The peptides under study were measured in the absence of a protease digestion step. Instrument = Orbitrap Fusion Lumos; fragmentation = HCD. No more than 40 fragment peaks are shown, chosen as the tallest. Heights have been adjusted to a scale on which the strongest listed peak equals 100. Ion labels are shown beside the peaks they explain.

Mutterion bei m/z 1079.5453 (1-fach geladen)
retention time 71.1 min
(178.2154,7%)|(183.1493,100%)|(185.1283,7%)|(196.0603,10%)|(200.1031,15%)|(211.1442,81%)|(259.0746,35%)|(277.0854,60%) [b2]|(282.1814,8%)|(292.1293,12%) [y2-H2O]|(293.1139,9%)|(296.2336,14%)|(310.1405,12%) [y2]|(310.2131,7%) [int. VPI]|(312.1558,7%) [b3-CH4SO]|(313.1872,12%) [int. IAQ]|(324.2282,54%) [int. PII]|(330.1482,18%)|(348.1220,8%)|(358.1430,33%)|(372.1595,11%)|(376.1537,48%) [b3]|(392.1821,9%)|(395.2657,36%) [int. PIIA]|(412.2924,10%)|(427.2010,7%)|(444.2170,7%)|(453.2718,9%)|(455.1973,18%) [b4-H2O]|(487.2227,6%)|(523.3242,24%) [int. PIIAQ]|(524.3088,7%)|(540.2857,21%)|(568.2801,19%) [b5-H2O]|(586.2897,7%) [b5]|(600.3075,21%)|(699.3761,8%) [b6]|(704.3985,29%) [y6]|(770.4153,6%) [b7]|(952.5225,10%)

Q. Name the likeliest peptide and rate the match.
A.
1. EM[Oxidation]VPIIAQY, probability 99%

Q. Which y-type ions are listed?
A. y2 and y6.